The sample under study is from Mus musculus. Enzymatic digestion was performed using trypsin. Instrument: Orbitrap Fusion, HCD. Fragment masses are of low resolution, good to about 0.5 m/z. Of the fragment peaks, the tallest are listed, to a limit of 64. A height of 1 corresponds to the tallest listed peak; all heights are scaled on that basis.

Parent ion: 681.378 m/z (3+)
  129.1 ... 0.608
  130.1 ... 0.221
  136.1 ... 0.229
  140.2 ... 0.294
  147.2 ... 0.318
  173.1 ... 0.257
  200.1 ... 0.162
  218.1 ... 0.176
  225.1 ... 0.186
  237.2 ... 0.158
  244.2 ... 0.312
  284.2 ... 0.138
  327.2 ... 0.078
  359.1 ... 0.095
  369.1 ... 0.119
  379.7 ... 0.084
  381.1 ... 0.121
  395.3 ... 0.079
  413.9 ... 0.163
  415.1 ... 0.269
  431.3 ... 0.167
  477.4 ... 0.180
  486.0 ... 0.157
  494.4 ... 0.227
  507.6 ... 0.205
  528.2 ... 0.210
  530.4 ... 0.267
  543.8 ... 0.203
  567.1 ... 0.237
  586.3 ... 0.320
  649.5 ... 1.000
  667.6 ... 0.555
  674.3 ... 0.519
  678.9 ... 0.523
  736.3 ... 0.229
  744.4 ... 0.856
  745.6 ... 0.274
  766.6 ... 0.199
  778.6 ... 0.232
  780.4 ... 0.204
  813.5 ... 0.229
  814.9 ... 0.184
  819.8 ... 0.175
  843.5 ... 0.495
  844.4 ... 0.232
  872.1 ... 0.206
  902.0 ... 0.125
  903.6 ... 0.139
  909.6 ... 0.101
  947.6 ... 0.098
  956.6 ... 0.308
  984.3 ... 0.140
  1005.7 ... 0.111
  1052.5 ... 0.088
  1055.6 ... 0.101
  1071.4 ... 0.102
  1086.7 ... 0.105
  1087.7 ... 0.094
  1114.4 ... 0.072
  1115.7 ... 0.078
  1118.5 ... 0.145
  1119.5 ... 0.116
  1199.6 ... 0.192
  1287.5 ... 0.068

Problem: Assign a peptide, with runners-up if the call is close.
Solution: NGKDIKETTVLVAQNGNIK
Reliability: 99%
Also possible: none in contention

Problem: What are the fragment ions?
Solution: y1-H2O+ (129.1), y1+ (147.2), b4+ (415.1), y4+ (431.3), b9++ (494.4), b5+ or y10++ (528.2), b10++ (543.8), y7+ (744.4), y7+ isotope (745.6), y15++ (814.9), y8+ (843.5), y8+ isotope (844.4), y16++ (872.1), y9+ (956.6), y10+ (1055.6), b10+ (1086.7), b11+ (1199.6)

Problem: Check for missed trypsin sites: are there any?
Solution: The number of missed sites is 2: after K3 and K6.

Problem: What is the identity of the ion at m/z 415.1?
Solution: The ion b4+ gives the peak at m/z 415.1; it corresponds to the first 4 residues (NGKD), charge 1+.

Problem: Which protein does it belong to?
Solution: Versican core protein (Vcan, Q62059), residues 74 to 92.

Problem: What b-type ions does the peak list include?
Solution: b4, b9, b10 and b11.